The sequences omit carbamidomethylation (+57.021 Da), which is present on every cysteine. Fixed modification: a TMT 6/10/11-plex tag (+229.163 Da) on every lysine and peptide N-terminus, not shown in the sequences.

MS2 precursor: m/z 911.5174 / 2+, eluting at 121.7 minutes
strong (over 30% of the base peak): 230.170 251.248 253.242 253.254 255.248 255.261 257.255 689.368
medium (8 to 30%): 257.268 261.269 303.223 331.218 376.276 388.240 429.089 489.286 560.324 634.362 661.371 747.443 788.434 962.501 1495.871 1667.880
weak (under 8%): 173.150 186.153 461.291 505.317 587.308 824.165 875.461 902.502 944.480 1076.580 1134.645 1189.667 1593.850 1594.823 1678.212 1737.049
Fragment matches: {"y1": 376.28, "y2": 505.32, "y3": 634.36, "y4": 747.44, "b1": 331.22, "b2": 388.24, "b3": 489.29, "b4": 560.32, "b5": 689.37, "b6": 788.43, "b7": 875.46, "b8": 962.50, "b8-H2O": 944.48, "a1": 303.22, "a3": 461.29, "a5": 661.37, "p-H2O^2": 902.50, "tag ion": 230.17}
Top candidate: TGTAEVSSILEEK
Probability: 99%
Modifications: only the fixed ones
Formula: C73[13C]8H138N16[15N]2O28
Precursor error: +3.6 ppm
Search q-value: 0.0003
Order not shown by the fragments: none

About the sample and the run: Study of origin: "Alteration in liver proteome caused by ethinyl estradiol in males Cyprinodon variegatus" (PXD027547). Source species: Cyprinodon variegatus. Experimental condition: run type: fraction series; material: liver; sex: male; TMT mix: 5 ethinyl estradiol 100 ng/L pools and 5 solvent control (DMSO) pools; time: 7 days exposure. The proteins were cleaved with trypsin. The instrument was LTQ Orbitrap Elite.